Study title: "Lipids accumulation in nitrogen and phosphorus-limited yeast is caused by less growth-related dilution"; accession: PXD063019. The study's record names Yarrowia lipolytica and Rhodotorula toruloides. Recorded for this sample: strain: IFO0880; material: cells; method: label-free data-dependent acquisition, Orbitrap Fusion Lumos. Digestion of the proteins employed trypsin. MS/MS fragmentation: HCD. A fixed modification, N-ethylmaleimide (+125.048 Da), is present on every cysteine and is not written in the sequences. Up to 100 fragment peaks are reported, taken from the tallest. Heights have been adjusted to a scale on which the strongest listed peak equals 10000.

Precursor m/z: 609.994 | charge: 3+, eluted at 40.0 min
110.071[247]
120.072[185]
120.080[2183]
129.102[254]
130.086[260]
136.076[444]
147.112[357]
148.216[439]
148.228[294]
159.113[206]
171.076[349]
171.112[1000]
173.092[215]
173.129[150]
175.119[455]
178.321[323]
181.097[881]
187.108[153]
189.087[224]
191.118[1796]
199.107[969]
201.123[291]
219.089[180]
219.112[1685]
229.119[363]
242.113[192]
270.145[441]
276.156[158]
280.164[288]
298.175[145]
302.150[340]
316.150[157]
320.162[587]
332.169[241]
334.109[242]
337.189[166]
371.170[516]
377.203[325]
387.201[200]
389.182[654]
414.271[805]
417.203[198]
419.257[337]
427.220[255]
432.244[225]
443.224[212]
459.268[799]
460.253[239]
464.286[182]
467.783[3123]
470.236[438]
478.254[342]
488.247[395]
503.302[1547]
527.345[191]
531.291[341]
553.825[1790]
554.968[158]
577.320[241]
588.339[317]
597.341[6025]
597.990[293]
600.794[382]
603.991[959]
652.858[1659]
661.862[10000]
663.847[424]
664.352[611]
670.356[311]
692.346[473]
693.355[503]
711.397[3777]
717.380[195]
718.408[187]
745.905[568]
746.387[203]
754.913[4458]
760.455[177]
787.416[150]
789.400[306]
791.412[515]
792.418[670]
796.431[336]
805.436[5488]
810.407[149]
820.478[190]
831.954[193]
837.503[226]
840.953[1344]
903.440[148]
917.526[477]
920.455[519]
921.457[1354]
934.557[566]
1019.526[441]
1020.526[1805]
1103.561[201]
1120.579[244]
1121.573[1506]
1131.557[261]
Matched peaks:
  175.119 y1 +R
  527.345 y4 +PVR
  837.503 y8
  419.257 y8^2+
  934.557 y9 +P
  467.783 y9^2+
  503.302 y10^2+ +A
  553.825 y11^2+ +T
  597.341 y12^2+ +S
  661.862 y13^2+ +E
  711.397 y14^2+ +V
  754.913 y15^2+ +S
  805.436 y16^2+ +T
  840.953 y17^2+ +A
  219.112 b2 +FA
  320.162 b3 +T
  820.478 y8-NH3
  917.526 y9-NH3
  459.268 y9-NH3^2+
  588.339 y12-H2O^2+
  652.858 y13-H2O^2+
  745.905 y15-H2O^2+
  796.431 y16-H2O^2+
  831.954 y17-H2O^2+
  302.150 b3-H2O
  389.182 b4-H2O
  488.247 b5-H2O
  191.118 a2
  603.991 p-H2O^3+
  159.113 int(SV-CO)
  171.076 int(TS-H2O)
  173.092 int(AT)
  187.108 int(SV)
  189.087 int(TS)
  201.123 int(VE-CO)
  229.119 int(VE)
  270.145 int(TAP)
  316.150 int(SVE)
  337.189 int(APPA)
  120.080 immonium F
Proposed sequence: FATSVESTAPPAAAPVRR
Certainty: confident
PTMs: none; Calculated mass: 1826.9639 Da; Cleavages seen: 12 of 17; Protein: Large ribosomal subunit protein uL4m (FGENESH: predicted gene_2.513, A0A0K3C9C1); Order taken from the database: P11-A14, P15-R17